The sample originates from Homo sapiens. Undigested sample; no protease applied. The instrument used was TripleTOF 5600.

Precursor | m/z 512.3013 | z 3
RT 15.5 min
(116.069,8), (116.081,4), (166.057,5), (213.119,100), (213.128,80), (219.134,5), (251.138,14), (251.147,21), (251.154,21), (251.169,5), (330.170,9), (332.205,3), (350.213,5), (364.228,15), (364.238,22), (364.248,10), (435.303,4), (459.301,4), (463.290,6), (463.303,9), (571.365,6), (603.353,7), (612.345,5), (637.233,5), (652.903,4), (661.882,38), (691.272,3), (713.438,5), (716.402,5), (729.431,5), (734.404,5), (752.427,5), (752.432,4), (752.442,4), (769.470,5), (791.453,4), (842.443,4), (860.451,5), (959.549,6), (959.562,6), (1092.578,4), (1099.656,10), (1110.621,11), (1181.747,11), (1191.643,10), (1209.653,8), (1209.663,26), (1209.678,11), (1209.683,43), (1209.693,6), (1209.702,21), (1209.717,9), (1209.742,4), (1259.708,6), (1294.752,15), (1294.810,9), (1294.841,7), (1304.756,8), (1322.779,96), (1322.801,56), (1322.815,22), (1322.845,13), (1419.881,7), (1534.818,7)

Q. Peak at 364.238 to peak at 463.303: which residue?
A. The residue matching the gap of 99.065 is valine (V), residue mass 99.068.

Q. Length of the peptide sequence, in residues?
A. 14 amino acid residues.

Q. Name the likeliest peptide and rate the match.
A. LHLVSTTKTEVIPP
ID confidence: 0.99

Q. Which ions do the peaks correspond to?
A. 213.12 [y2]; 1322.78 [b12]; 1209.68 [b11]; 661.88 [b12²⁺]; 364.24 [b3]; 251.15 [b2]; 1110.62 [b10]; 1191.64 [b11-H2O]; 463.30 [b4]; 330.17 [TEV internal]; 1304.76 [b12-H2O]; 116.07 [y1]; 350.21 [HLV internal]; 734.40 [b7-H2O]; 652.90 [b12-H2O²⁺]; 752.43 [b7]; 435.30 [a4]; 1092.58 [b10-H2O]